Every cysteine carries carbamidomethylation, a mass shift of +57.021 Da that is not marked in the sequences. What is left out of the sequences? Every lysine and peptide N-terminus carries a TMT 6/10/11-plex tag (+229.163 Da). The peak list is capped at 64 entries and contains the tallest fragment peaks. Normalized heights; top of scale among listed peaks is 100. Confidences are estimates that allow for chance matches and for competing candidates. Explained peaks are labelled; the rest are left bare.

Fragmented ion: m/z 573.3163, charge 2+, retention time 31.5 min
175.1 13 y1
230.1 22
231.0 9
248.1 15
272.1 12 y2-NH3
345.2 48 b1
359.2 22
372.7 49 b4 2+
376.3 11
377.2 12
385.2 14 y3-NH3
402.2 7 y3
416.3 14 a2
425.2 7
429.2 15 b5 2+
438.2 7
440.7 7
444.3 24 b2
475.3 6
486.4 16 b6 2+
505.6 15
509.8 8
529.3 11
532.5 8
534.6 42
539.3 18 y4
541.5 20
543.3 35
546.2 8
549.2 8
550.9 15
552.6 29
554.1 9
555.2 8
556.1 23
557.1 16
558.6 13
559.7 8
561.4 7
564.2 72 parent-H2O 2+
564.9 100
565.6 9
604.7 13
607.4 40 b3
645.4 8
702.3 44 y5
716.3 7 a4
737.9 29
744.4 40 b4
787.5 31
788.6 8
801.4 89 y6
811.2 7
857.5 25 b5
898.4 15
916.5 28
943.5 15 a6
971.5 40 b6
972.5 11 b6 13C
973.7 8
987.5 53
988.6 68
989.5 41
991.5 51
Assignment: DVYHLNR
Confidence in the match: 0.99
Modifications: only the fixed ones | Elemental formula: C48[13C]4H81N14[15N]O14 | Monoisotopic mass: 1144.6192 Da | Precursor error: -1.0 ppm | Matched intensity: 41% | Bonds covered: 6 of 6

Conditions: Organism: Homo sapiens. Sample conditions: fraction: 17. The digest was prepared with trypsin. The instrument in this experiment was Orbitrap Fusion Lumos; ions were fragmented by CID. Expect fragment mass errors of up to 0.5 m/z.